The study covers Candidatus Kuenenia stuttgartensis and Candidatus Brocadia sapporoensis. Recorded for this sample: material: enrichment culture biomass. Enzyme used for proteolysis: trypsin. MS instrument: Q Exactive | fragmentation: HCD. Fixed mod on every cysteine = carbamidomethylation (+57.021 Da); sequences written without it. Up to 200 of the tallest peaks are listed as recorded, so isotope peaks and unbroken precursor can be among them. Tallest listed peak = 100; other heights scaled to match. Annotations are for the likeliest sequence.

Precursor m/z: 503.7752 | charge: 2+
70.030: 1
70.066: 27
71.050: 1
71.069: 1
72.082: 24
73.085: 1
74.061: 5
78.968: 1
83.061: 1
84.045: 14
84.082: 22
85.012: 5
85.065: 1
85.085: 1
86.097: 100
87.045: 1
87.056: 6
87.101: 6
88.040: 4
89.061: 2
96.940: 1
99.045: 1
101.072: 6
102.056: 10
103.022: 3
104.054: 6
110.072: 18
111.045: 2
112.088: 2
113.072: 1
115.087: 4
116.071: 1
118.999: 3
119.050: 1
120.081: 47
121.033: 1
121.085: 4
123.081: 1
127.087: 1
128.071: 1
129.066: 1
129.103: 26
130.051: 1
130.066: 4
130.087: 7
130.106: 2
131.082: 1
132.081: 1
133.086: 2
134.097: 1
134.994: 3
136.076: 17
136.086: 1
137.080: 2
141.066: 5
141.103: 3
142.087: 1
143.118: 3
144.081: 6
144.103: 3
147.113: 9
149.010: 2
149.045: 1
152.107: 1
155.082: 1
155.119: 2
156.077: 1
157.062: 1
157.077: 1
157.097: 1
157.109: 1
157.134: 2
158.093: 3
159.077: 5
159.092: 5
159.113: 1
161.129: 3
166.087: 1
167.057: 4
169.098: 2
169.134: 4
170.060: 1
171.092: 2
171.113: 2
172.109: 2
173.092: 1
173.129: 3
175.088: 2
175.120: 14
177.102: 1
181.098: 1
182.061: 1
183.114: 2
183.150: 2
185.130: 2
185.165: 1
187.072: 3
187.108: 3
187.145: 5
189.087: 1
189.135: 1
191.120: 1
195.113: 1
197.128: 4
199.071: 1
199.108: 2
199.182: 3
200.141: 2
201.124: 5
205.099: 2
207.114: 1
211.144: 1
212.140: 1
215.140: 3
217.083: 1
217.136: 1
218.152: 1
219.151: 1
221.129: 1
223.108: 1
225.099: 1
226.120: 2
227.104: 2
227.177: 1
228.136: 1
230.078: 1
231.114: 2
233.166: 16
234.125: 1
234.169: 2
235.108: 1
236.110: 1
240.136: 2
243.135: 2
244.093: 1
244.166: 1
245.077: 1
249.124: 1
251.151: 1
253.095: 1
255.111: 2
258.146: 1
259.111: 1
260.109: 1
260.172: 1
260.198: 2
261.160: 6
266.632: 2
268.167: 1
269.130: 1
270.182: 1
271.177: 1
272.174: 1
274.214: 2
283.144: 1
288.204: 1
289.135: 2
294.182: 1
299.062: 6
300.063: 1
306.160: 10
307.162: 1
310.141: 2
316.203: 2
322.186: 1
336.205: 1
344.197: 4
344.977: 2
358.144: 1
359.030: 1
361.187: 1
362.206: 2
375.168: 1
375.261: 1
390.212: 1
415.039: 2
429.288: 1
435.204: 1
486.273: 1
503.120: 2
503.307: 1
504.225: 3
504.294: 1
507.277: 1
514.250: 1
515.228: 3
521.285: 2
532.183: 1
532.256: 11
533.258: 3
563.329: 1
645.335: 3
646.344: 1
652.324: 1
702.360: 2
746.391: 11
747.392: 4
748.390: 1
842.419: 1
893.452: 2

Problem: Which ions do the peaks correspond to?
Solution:
- 175.12: y1
- 306.16: y2
- 435.20: y3
- 532.26: y4
- 266.63: y4++
- 645.34: y5
- 746.39: y6
- 893.45: y7
- 261.16: b2
- 362.21: b3
- 157.11: y1-H2O
- 158.09: y1-NH3
- 289.14: y2-NH3
- 514.25: y4-H2O
- 515.23: y4-NH3
- 344.20: b3-H2O
- 233.17: a2
- 183.15: int LP-CO
- 187.15: int TL-CO
- 197.13: int TL-H2O
- 199.11: int PE-CO
- 211.14: int LP
- 215.14: int TL
- 221.13: int FT-CO
- 227.10: int PE
- 231.11: int FT-H2O
- 249.12: int FT
- 358.14: int PEM
- 70.07: immonium P
- 74.06: immonium T
- 84.05: immonium E-H2O
- 86.10: immonium L/I
- 102.06: immonium E
- 104.05: immonium M
- 112.09: immonium R-NH3
- 120.08: immonium F
- 71.07: immonium P iso1
- 87.10: immonium L/I iso1
- 121.09: immonium F iso1
- 234.17: a2 iso1
- 307.16: y2 iso1
- 533.26: y4 iso1
- 646.34: y5 iso1
- 747.39: y6 iso1
- 748.39: y6 iso2

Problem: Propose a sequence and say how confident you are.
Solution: LFTLPEMR
How sure: 99%

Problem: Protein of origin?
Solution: GH29D-like beta-sandwich domain-containing protein (kuste4402, Q1Q578, Kuenenia stuttgartiensis), residues 692 to 699.

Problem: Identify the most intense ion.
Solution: You are looking at immonium L/I at m/z 86.097, which corresponds to the immonium ion of leucine or isoleucine.